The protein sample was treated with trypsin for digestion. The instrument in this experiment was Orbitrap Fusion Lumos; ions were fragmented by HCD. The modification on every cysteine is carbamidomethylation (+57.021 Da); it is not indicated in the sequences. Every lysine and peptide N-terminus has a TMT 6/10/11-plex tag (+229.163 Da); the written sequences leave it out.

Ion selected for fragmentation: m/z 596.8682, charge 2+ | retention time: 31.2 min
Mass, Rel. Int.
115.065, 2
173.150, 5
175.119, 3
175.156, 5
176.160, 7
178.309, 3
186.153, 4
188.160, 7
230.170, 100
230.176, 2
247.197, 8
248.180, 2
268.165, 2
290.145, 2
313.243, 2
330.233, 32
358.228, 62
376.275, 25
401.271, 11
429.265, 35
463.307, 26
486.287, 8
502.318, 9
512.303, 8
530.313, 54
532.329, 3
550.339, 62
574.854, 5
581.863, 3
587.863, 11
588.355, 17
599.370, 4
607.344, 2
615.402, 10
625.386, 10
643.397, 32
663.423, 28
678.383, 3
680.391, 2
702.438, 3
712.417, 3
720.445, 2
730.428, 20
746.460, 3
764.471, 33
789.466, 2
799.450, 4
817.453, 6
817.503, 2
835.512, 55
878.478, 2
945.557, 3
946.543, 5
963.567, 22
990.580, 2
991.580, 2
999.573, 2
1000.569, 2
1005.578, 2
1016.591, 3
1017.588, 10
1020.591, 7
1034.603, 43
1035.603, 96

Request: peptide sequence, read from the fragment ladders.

Taking the precursor at m/z 596.8682 with its charge of 2+, we get a neutral mass of 1191.722 Da.

Reading the y ions from the C-terminus, with water plus a proton (19.018) as the start:
y1 376.275: +357.257 = K(+229.16)
y2 463.307: +87.032 = S
y3 550.339: +87.032 = S
y4 663.423: +113.084 = L/I
y5 764.471: +101.048 = T
y6 835.512: +71.041 = A
Final y -> MH+: 357.22 = Q with the terminal +229.16

Here is the b series, read from the N-terminus and starting from a proton (1.007):
b1 358.228: +357.221 = Q with the terminal +229.16
b2 429.265: +71.037 = A
b3 530.313: +101.048 = T
b4 643.397: +113.084 = L/I
b5 730.428: +87.031 = S
MH+ less water exceeds the last b ion by 444.29, corresponding to a gap, perhaps K(+229.16) + S

The matched peptide reads QATISSK and has a calculated mass of 1191.723 Da. The steps do not tell L from I, so the letters chosen there are not shown by the ladders.

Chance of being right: 0.99
What each peak is: 230.17 intact tag, 550.34 y3, 358.23 b1, 835.51 y6, 530.31 b3, 429.27 b2, 764.47 y5, 643.40 b4, 330.23 a1, 663.42 y4, 463.31 y2, 376.28 y1, 730.43 b5, 588.36 p-NH3²⁺, 401.27 a2, 587.86 p-H2O²⁺, 615.40 a4, 625.39 b4-H2O, 502.32 a3, 512.30 b3-H2O, 799.45 b6-H2O, 532.33 y3-H2O, 746.46 y5-H2O, 712.42 b5-H2O, 702.44 a5, 817.50 y6-H2O